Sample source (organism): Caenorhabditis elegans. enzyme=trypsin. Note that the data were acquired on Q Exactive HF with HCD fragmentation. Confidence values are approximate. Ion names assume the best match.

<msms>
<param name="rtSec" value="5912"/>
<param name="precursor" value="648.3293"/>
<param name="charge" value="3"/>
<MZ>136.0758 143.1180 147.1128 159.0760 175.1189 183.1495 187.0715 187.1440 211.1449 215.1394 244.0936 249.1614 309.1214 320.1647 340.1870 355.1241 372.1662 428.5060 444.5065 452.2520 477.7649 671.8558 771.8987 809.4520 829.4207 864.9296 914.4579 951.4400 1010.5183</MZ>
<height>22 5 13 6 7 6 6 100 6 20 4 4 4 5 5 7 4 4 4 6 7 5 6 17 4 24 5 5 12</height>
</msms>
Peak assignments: 147.1128 is y1 +K, 452.2520 is y4 +TGF, 1010.5183 is y9, 671.8558 is y12 2+ +GFK, 771.8987 is y14 2+ +AE, 864.9296 is y16 2+ +AD, 215.1394 is b2 +TI, 187.1440 is a2, 159.0760 is internal TG, 187.0715 is internal AD, 244.0936 is internal NE
Hits:
1) TIADAEGFKNETTLTGFK | 90%
PTMs: none
Molecular formula: C86H135N21O30
Monoisotopic mass: 1941.9684 Da
Explained intensity: 63%
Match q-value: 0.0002
Species: Caenorhabditis elegans
Observed mass: 1941.966 Da
Residues whose order the peaks leave open: T1-I2, A3-D4, A5-E6, G7-K9, N10-L14, T15-F17